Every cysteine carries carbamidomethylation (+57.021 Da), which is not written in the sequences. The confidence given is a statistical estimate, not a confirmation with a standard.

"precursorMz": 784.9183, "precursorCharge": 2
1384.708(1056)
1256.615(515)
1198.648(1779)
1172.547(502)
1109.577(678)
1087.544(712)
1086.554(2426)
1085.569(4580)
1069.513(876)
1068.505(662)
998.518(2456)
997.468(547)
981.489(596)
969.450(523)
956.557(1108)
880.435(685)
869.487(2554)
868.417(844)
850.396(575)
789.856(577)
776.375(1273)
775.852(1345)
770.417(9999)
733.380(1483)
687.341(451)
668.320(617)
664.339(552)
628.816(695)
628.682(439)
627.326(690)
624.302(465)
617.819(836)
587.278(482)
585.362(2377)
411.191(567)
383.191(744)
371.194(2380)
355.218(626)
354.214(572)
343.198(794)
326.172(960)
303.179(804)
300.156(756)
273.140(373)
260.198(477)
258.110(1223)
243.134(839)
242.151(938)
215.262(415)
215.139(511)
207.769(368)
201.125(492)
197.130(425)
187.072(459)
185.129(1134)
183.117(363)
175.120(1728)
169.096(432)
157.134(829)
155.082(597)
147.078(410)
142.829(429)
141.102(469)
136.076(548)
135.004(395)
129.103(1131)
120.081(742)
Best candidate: IAGELSQ[Deamidated]VPEQIQR, 99%
Elemental formula: C67H113N19O24
Bond coverage: 8 of 13
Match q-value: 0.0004
Neutral mass: 1567.822 Da
Order not fixed by the main ion series: I1-A2, S6-Q7, P9-I12
Labelled peaks: 175.120 -> y1+, 303.179 -> y2+, 770.417 -> y6+, 869.487 -> y7+, 1085.569 -> y9+, 1198.648 -> y10+, 1384.708 -> y12+, 185.129 -> b2+, 242.151 -> b3+, 371.194 -> b4+, 157.134 -> a2+, 343.198 -> a4+, 187.072 -> int. GE, 197.130 -> int. VP, 201.125 -> int. LS, 215.139 -> int. EL-CO, 243.134 -> int. EL, 258.110 -> int. EQ, 300.156 -> int. GEL, 326.172 -> int. Q[Deamidated]VP

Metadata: Proteolytic enzyme: trypsin. Acquired on LTQ Orbitrap Elite with HCD.